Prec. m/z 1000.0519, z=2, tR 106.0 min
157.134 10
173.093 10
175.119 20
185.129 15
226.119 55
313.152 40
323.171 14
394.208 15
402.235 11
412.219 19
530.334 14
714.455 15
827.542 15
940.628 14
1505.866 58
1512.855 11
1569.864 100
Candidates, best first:
* ATASVPQM(ox)QELIALLIER: 0.90
Molecular formula: C87H151N23O28S
Precursor error: +3.6 ppm
Explained intensity: 75%
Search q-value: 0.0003
Source protein: Cysteine--tRNA ligase (cysS, A0AAJ5SI52)
Position in protein: 114-131
Neutral mass: 1998.089 Da
Residues whose order the peaks leave open: A1-T2, A3-V5, P6-E10, A13-L14, L15-E17
Identified fragments: 175.119 (y1+) | 530.334 (y4+) | 714.455 (y6+) | 827.542 (y7+) | 940.628 (y8+) | 1569.864 (y13+) | 173.093 (b2+) | 226.119 (b3-H2O+) | 313.152 (b4-H2O+) | 412.219 (b5-H2O+) | 157.134 (internal-IA-CO) | 185.129 (internal-IA)

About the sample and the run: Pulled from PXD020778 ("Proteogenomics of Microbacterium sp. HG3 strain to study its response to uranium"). Sample species: Microbacterium sp. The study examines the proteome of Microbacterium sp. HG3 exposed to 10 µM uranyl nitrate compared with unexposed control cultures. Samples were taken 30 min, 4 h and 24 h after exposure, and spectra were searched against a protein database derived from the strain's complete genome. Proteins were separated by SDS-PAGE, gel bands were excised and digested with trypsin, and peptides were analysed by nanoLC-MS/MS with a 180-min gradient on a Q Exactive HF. Conditions of this sample: strain: HG3. The proteins underwent trypsin digestion. MS/MS acquired on Q Exactive HF.